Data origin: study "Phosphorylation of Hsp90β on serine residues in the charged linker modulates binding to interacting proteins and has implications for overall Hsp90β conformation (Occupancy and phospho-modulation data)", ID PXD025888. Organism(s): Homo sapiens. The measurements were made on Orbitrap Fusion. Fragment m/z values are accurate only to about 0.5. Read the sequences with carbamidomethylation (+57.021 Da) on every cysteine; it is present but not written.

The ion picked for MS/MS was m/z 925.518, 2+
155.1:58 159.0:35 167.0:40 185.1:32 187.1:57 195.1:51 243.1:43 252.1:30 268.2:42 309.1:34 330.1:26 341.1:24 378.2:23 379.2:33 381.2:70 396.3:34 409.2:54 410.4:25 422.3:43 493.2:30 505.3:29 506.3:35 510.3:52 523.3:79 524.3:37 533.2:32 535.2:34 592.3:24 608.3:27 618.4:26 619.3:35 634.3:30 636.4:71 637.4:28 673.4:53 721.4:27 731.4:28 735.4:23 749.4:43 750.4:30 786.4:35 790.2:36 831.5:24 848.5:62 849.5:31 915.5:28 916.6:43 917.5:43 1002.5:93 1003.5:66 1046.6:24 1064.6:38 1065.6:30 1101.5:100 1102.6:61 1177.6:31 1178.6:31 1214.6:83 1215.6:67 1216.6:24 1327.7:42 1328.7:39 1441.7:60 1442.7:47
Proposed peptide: TLGHNLLVSELYNQLK(+8.01) [99%]
Mods: a heavy SILAC label on K16
Theoretical neutral mass: 1849.0189 Da
Cleavages seen: 12 of 15
Source protein: Cullin-4A (CUL4A, Q13619)
Taxon: Homo sapiens
Measured neutral mass: 1849.021 Da
Explained peaks:
155.1 58 y1
159.0 35 ?
167.0 40 ?
185.1 32 ?
187.1 57 a2
195.1 51 ?
243.1 43 ?
252.1 30 ?
268.2 42 y2
309.1 34 ?
330.1 26 ?
341.1 24 ?
378.2 23 y3-H2O
379.2 33 ?
381.2 70 a4
396.3 34 y3
409.2 54 b4
410.4 25 ?
422.3 43 ?
493.2 30 y4-NH3
505.3 29 b5-H2O
506.3 35 ?
510.3 52 y4
523.3 79 b5
524.3 37 b5 iso1
533.2 32 ?
535.2 34 ?
592.3 24 ?
608.3 27 a6
618.4 26 b6-H2O
619.3 35 b6-NH3
634.3 30 ?
636.4 71 b6
637.4 28 b6 iso1
673.4 53 y5
721.4 27 a7 or y12 2+
731.4 28 b7-H2O
735.4 23 ?
749.4 43 b7
750.4 30 ?
786.4 35 y6
790.2 36 ?
831.5 24 b8-NH3
848.5 62 b8
849.5 31 b8 iso1
915.5 28 y7
916.6 43 precursor-H2O 2+
917.5 43 ?
1002.5 93 y8
1003.5 66 y8 iso1
1046.6 24 b10-H2O
1064.6 38 b10
1065.6 30 b10 iso1
1101.5 100 y9
1102.6 61 y9 iso1
1177.6 31 b11
1178.6 31 ?
1214.6 83 y10
1215.6 67 y10 iso1
1216.6 24 ?
1327.7 42 y11
1328.7 39 y11 iso1
1441.7 60 y12
1442.7 47 y12 iso1